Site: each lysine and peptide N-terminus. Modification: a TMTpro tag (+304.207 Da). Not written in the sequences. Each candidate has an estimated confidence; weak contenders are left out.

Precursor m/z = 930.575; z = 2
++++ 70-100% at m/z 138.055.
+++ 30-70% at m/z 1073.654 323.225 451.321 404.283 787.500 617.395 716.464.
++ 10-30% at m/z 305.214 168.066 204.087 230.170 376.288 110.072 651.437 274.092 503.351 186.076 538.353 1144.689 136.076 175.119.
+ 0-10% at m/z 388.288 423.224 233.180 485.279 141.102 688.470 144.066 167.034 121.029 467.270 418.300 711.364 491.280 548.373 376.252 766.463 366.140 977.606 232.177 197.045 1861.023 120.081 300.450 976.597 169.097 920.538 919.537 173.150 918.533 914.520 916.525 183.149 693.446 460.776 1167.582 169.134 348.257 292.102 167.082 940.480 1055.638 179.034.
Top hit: VVNVAPPLDLSK (confidence 0.99)
Calculated monoisotopic mass: 1859.1377 Da
Intensity explained: 44%
Cleavages seen: 10 of 11
Species: Homo sapiens
Neutral mass: 1859.135 Da
Interpreted peaks:
m/z 305.214: intact tag
m/z 376.288: a1
m/z 404.283: b1
m/z 423.224: int(PPLD)
m/z 451.321: y1
m/z 503.351: b2
m/z 538.353: y2
m/z 617.395: b3
m/z 651.437: y3
m/z 688.470: a4
m/z 716.464: b4
m/z 766.463: y4
m/z 787.500: b5
m/z 976.597: y6
m/z 977.606: y6 isotope
m/z 1055.638: y7-H2O
m/z 1073.654: y7
m/z 1144.689: y8

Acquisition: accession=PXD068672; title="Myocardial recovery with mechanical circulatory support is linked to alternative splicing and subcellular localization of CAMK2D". The sample is from Homo sapiens. The sample: material: left ventricular myocardium. Proteins were subjected to digestion with trypsin. Instrument = Q Exactive HF-X. Note that fragments of known charge are reported as if singly charged.